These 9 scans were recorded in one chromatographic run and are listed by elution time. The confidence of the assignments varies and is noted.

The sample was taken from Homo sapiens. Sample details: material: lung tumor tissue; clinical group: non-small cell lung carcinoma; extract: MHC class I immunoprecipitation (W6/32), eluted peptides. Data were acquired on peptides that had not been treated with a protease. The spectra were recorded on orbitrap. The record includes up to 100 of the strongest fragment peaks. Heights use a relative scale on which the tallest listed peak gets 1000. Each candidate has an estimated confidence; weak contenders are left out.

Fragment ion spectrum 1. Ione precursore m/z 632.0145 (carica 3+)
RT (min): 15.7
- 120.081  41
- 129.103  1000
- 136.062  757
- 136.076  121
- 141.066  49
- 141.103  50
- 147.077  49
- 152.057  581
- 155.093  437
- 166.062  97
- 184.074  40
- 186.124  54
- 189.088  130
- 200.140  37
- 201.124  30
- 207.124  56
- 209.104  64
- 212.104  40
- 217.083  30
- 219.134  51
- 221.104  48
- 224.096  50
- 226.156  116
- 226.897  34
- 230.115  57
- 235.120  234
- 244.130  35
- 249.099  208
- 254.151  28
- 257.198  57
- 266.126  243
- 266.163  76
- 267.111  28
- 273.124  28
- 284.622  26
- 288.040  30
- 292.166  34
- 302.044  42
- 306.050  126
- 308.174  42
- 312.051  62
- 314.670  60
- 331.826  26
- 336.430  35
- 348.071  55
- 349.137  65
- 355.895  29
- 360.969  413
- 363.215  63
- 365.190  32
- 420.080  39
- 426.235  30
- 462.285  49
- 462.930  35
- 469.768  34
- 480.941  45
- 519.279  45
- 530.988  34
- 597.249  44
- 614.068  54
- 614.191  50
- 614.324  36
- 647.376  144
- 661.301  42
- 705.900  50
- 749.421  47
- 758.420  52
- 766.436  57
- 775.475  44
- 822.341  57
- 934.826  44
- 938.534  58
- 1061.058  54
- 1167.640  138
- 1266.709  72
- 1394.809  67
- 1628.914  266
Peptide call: HQPHKVTQYKKGKDSL, 99%
Calculated monoisotopic mass: 1893.0221 Da
Precursor mass error: -0.2 ppm
Fragment assignments: 136.076 -> Y immonium, 201.124 -> y2-H2O+, 219.134 -> y2+, 249.099 -> b2-NH3+, 266.126 -> b2+, 314.670 -> b5++, 363.215 -> internal-PHK, 462.285 -> internal-PHKV, 469.768 -> y8++, 519.279 -> y5+, 647.376 -> y6+, 766.436 -> y13++, 775.475 -> y7+, 938.534 -> y8+, 1167.640 -> y10+, 1266.709 -> y11+, 1394.809 -> y12+, 1628.914 -> y14+

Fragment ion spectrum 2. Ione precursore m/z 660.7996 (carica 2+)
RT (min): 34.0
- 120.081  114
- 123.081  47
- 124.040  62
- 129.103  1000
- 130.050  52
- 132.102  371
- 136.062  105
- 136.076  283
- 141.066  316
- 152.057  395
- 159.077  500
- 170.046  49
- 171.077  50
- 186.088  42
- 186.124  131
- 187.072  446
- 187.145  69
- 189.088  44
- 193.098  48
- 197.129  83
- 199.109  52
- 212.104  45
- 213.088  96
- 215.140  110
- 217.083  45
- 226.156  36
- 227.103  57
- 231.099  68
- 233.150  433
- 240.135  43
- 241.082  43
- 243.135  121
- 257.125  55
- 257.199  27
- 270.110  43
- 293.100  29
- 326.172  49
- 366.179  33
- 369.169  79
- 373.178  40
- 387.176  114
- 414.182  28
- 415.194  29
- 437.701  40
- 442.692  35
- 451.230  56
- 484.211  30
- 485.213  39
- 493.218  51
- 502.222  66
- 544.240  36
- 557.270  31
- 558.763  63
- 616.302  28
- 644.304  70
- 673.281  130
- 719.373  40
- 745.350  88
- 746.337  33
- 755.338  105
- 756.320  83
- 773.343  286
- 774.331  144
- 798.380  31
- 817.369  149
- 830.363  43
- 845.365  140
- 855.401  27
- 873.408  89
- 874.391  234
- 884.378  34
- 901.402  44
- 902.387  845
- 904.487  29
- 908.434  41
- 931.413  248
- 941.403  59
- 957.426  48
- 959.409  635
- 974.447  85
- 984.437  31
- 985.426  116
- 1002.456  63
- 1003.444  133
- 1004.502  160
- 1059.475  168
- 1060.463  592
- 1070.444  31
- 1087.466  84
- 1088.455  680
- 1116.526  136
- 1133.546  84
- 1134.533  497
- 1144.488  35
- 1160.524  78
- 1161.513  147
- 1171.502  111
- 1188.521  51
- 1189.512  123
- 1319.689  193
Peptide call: GEPERSSSEETL, 95%
Calculated monoisotopic mass: 1319.5841 Da
Precursor mass error: +0.4 ppm
Fragment assignments: 132.102 -> y1+, 159.077 -> a2+, 187.072 -> b2+, 215.140 -> y2-H2O+, 233.150 -> y2+, 557.270 -> internal-PERSS, 558.763 -> y10-H2O++, 644.304 -> internal-PERSSS, 830.363 -> b8+, 908.434 -> y8+, 931.413 -> a9+, 941.403 -> b9-H2O+, 959.409 -> b9+, 1060.463 -> a10+, 1070.444 -> b10-H2O+, 1088.455 -> b10+, 1116.526 -> y10-H2O+, 1134.533 -> y10+, 1161.513 -> a11+, 1171.502 -> b11-H2O+, 1189.512 -> b11+

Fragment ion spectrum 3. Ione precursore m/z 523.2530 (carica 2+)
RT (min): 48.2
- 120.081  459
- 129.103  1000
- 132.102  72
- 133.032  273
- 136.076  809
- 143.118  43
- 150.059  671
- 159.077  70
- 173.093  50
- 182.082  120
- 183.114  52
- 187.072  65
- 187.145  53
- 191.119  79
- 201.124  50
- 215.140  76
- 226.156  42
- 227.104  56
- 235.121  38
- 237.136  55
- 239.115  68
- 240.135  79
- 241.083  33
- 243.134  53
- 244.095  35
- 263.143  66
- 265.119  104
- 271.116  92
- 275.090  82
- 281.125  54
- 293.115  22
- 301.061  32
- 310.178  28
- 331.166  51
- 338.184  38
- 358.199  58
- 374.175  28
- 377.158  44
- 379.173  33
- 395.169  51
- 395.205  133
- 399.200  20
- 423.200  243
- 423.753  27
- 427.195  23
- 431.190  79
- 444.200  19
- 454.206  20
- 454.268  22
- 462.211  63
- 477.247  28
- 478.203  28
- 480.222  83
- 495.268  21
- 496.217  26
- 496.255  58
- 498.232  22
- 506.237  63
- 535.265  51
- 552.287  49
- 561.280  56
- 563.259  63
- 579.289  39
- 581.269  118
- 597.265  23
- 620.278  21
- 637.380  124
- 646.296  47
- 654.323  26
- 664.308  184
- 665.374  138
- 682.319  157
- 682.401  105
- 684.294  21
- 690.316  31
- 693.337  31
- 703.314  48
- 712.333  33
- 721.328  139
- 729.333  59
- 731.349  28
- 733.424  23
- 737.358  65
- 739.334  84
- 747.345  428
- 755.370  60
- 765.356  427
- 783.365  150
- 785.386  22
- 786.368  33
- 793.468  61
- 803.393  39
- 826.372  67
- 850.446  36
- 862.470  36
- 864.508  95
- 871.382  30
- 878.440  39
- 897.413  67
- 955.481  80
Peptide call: GEVHTGTTIM, 98%
Calculated monoisotopic mass: 1044.4910 Da
Precursor mass error: +0.4 ppm
Fragment assignments: 150.059 -> y1+, 159.077 -> a2+, 187.072 -> b2+, 263.143 -> y2+, 338.184 -> internal-VHT, 395.205 -> a4+, 423.200 -> b4+, 506.237 -> b5-H2O+, 563.259 -> b6-H2O+, 581.269 -> b6+, 654.323 -> a7+, 664.308 -> b7-H2O+, 682.319 -> b7+, 755.370 -> a8+, 765.356 -> b8-H2O+, 783.365 -> b8+, 878.440 -> b9-H2O+

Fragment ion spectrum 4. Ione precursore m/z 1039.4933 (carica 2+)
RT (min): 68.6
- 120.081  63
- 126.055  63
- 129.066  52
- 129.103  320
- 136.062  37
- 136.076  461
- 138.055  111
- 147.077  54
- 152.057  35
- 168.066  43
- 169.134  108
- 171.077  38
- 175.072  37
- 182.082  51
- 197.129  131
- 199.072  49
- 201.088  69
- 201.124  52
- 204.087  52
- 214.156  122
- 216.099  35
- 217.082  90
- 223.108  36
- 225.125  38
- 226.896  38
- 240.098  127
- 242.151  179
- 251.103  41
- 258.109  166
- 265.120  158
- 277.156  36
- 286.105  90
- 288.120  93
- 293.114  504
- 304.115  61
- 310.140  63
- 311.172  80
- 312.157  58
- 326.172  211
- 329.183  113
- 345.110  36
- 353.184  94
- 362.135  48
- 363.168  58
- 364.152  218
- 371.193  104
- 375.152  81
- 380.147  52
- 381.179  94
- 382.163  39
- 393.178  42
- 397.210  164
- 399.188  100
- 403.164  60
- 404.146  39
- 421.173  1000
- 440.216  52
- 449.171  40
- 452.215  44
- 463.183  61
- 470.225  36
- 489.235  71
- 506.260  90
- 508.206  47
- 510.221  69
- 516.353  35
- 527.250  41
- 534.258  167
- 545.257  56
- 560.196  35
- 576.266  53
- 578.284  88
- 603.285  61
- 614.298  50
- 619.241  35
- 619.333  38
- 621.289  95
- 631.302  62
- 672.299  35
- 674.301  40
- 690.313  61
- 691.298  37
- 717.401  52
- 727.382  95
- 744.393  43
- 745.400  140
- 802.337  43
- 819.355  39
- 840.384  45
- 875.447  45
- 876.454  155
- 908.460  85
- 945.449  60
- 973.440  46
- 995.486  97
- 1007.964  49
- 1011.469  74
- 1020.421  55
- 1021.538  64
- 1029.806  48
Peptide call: no peptide assigned

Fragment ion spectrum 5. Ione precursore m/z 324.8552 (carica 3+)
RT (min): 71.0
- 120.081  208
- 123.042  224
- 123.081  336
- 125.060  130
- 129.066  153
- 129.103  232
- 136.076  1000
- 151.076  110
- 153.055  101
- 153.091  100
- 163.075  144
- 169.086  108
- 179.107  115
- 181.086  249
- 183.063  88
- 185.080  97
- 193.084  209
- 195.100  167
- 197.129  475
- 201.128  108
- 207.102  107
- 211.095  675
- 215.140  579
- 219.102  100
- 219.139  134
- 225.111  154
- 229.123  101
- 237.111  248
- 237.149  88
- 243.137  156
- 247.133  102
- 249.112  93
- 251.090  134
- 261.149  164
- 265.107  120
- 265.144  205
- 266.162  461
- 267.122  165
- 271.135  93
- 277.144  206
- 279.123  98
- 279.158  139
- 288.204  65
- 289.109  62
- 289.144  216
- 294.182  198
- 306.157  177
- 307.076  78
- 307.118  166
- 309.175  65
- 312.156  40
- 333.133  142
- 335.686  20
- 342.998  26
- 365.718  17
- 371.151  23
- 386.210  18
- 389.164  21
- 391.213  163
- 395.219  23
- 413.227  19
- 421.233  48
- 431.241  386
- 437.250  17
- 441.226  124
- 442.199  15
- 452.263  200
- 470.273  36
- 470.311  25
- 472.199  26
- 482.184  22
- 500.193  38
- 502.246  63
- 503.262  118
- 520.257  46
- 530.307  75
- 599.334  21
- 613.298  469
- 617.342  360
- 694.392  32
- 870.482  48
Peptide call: IEISVHKF, 95%
Calculated monoisotopic mass: 971.5440 Da
Precursor mass error: -0.3 ppm
Fragment assignments: 120.081 -> F immonium, 215.140 -> a2+, 243.137 -> b2+, 294.182 -> y2+, 309.175 -> y5++, 365.718 -> y6++, 421.233 -> y7-H2O++, 431.241 -> y3+, 530.307 -> y4+, 599.334 -> y5-H2O+, 617.342 -> y5+

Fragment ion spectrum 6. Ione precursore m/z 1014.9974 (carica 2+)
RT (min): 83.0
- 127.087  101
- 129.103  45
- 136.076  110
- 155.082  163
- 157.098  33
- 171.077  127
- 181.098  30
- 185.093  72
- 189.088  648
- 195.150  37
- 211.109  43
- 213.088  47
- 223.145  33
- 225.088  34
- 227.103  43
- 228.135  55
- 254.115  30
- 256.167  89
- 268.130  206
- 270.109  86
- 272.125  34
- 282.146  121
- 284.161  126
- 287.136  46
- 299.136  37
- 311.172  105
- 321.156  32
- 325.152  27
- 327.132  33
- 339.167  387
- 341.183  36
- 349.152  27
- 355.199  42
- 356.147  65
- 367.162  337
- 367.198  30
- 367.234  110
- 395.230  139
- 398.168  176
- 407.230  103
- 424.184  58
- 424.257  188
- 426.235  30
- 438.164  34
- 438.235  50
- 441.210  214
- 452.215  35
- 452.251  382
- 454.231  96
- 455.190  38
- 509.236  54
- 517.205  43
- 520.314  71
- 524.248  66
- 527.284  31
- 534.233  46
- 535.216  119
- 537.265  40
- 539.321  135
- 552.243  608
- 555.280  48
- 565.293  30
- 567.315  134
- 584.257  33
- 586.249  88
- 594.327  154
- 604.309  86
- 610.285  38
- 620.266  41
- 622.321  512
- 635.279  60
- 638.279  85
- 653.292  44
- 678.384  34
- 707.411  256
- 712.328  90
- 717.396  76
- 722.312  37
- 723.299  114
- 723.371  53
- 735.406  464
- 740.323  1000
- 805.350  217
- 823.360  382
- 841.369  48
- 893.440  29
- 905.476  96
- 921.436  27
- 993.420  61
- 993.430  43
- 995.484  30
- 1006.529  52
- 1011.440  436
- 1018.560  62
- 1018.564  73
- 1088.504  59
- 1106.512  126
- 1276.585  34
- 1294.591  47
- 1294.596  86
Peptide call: unknown

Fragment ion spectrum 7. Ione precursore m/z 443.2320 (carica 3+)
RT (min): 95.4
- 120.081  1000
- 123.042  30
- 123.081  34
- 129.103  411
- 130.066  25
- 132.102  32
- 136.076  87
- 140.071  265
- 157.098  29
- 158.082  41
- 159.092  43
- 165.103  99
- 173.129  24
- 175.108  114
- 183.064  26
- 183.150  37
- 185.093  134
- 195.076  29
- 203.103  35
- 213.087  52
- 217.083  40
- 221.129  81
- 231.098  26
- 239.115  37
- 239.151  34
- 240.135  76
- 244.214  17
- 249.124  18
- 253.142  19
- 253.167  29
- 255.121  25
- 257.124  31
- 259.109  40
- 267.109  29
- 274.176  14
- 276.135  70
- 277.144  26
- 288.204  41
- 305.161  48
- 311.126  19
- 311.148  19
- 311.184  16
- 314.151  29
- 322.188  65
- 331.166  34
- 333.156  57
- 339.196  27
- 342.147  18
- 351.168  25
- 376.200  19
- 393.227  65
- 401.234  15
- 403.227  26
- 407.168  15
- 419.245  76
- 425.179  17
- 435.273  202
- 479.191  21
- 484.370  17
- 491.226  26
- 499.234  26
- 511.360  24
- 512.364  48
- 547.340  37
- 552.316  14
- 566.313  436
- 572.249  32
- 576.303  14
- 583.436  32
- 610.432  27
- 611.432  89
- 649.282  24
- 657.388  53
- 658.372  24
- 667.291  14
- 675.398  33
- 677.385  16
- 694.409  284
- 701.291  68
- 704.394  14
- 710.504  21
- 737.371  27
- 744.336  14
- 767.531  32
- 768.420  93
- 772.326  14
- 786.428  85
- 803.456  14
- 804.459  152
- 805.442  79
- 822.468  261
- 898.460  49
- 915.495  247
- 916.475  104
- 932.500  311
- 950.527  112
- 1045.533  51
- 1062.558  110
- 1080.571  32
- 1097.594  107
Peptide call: ETFQQKMLRF, 99%
Calculated monoisotopic mass: 1326.6754 Da
Precursor mass error: -1.0 ppm
Fragment assignments: 120.081 -> F immonium, 203.103 -> a2+, 213.087 -> b2-H2O+, 231.098 -> b2+, 305.161 -> y2-NH3+, 322.188 -> y2+, 339.196 -> y5-NH3++, 401.234 -> internal-MLR, 403.227 -> y6-NH3++, 435.273 -> y3+, 566.313 -> y4+, 677.385 -> y5-NH3+, 694.409 -> y5+, 805.442 -> y6-NH3+, 822.468 -> y6+, 950.527 -> y7+, 1080.571 -> y8-NH3+, 1097.594 -> y8+

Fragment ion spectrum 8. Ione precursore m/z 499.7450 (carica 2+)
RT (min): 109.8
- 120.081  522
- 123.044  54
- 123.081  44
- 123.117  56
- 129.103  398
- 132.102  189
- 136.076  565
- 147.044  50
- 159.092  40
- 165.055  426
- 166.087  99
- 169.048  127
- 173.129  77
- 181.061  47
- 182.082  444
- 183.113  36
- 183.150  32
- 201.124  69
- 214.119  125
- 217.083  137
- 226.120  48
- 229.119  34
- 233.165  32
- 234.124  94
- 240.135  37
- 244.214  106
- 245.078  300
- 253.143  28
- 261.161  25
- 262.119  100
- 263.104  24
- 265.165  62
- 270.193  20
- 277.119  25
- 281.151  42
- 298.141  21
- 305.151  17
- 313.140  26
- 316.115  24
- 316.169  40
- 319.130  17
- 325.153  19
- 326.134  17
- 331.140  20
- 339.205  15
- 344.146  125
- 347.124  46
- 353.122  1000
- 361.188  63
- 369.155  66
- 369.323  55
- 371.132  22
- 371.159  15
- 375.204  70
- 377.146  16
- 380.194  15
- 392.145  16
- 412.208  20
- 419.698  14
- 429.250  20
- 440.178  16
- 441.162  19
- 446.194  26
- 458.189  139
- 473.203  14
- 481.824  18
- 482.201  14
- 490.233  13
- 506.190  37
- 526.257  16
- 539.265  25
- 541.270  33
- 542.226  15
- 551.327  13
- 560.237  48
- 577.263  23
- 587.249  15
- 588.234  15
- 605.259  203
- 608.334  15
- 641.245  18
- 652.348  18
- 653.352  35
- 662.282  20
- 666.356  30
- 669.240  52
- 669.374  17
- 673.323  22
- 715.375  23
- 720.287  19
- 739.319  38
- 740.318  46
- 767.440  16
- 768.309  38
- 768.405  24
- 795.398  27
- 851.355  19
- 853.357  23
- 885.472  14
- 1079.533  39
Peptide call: DEVNFLVY, 95%
Calculated monoisotopic mass: 997.4757 Da
Precursor mass error: -0.2 ppm
Fragment assignments: 120.081 -> F immonium, 136.076 -> Y immonium, 182.082 -> y1+, 217.083 -> a2+, 245.078 -> b2+, 281.151 -> y2+, 326.134 -> b3-H2O+, 344.146 -> b3+, 361.188 -> internal-VNF, 375.204 -> internal-NFL, 440.178 -> b4-H2O+, 441.162 -> b4-NH3+, 458.189 -> b4+, 490.233 -> internal-EVNF, 577.263 -> a5+, 587.249 -> b5-H2O+, 588.234 -> b5-NH3+, 605.259 -> b5+

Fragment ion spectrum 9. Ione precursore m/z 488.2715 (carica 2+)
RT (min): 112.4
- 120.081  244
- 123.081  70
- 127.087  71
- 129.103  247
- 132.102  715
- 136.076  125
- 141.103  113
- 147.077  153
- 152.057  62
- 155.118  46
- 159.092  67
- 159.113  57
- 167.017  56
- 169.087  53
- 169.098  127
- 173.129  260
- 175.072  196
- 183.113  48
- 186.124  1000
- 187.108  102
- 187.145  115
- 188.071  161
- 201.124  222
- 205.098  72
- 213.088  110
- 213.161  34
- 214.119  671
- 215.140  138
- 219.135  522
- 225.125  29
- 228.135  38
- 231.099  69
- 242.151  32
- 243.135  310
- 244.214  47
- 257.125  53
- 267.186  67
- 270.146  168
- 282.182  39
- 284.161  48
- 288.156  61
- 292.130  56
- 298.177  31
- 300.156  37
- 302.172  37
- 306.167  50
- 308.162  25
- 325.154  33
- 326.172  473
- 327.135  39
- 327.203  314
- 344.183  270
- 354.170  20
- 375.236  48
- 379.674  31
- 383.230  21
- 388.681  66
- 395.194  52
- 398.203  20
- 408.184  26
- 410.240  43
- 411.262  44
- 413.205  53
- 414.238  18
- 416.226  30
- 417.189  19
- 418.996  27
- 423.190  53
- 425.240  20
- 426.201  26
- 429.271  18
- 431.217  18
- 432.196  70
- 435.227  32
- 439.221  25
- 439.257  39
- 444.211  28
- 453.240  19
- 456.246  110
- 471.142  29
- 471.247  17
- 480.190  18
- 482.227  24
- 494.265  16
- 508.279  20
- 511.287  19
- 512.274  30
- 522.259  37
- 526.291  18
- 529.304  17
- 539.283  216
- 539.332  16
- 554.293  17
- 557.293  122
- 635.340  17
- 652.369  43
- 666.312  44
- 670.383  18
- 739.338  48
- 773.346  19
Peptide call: NVIETISSL, 98%
Calculated monoisotopic mass: 974.5284 Da
Precursor mass error: +0.0 ppm
Fragment assignments: 132.102 -> y1+, 147.077 -> internal-SS-CO, 175.072 -> internal-SS, 186.124 -> a2+, 187.145 -> internal-TI-CO, 201.124 -> y2-H2O+, 213.088 -> internal-ET-H2O, 213.161 -> internal-VI, 214.119 -> b2+, 215.140 -> internal-TI, 219.135 -> y2+, 225.125 -> internal-IE-H2O, 231.099 -> internal-ET, 243.135 -> internal-IE, 284.161 -> internal-TIS-H2O, 288.156 -> y3-H2O+, 302.172 -> internal-TIS, 306.167 -> y3+, 326.172 -> internal-IET-H2O, 327.203 -> b3+, 344.183 -> internal-IET, 431.217 -> internal-ETIS, 439.221 -> b4-NH3+, 456.246 -> b4+, 529.304 -> a5+, 539.283 -> b5-H2O+, 557.293 -> b5+, 652.369 -> b6-H2O+, 670.383 -> b6+